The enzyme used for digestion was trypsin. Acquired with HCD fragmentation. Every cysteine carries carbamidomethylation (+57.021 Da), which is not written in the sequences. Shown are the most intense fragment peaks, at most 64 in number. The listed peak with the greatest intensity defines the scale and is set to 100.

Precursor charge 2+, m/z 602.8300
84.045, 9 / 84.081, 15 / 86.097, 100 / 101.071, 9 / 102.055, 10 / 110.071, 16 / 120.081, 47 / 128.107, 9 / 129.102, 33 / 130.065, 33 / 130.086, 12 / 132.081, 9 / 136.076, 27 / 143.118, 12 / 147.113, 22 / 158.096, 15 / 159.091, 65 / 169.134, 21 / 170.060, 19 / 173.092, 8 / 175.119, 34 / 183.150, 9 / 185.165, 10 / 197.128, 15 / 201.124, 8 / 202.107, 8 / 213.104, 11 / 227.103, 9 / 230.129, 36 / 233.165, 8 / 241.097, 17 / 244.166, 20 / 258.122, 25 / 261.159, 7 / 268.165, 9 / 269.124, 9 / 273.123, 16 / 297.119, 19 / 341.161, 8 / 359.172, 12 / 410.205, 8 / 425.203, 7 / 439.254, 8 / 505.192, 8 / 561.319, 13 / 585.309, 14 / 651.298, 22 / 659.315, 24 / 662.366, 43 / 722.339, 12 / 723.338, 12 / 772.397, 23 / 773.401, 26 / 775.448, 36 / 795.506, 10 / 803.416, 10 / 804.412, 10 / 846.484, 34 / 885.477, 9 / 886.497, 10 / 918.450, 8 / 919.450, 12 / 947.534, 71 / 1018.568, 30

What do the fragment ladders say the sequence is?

The precursor's neutral mass is 1203.645 Da, given m/z 602.8300 and charge 2+.

y-ion ladder, read starting at the C-terminus, from H2O plus a proton (19.018):
y1 175.119: +156.101 = R
y 561.319: +386.200 = a stretch of undetermined residues
y 662.366: +101.047 = T
y 775.448: +113.082 = L/I
y 846.484: +71.036 = A
y 947.534: +101.050 = T
y 1018.568: +71.034 = A
What is left from the last y ion to MH+: 186.08 = W

b-ion ladder, read starting at the N-terminus, from a single proton (1.007):
b2 258.122: +257.115 = tentatively A + W, or E + Q, order unknown
b3 359.172: +101.050 = T

Combined: WATALT[386.200]R. These steps give only the mass of each gap. L = Leu or Ile.

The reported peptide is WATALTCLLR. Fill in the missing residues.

The gap of 386.200 is C(+57.02)LL, calculated 386.199.
The peptide's calculated mass is 1203.643 Da.

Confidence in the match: very strong, 99%
Explained peaks: 86.097 immonium L/I, 159.091 immonium W, 173.092 AT internal, 175.119 y1, 230.129 a2, 258.122 b2, 341.161 b3-H2O, 359.172 b3, 561.319 y4, 662.366 y5, 775.448 y6, 846.484 y7, 947.534 y8, 1018.568 y9